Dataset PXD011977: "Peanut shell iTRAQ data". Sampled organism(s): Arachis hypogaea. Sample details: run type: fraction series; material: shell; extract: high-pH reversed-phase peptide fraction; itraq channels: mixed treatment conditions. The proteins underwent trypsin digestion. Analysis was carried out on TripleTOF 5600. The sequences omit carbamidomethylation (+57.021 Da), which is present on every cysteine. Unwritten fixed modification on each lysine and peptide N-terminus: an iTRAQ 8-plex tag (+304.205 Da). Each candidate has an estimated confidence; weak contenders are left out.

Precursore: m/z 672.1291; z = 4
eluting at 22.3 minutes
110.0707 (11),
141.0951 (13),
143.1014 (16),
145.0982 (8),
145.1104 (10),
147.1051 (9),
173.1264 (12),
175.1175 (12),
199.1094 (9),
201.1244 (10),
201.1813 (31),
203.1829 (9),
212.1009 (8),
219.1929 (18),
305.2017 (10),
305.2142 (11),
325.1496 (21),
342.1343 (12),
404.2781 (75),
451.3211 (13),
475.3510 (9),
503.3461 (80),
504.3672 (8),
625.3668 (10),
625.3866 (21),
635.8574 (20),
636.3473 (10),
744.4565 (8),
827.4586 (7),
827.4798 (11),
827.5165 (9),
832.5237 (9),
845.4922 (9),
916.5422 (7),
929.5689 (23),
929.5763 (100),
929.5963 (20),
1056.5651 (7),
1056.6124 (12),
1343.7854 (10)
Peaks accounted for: [(175.1175, "y1"), (404.2781, "b1"), (475.3510, "a2"), (503.3461, "b2"), (635.8574, "y8++"), (744.4565, "b5"), (827.4798, "b6-H2O"), (832.5237, "y4"), (845.4922, "b6"), (916.5422, "b7"), (929.5763, "y5")]
Call: VVPSGTAASLLDPEDPPQKR
Probability correct: 90%
PTMs: only the fixed ones; Error: -3.2 ppm; Backbone bonds with an ion: 9 of 19; Stretches of unproven order: P3-G5, A8-D12, P13-D15, P17-K19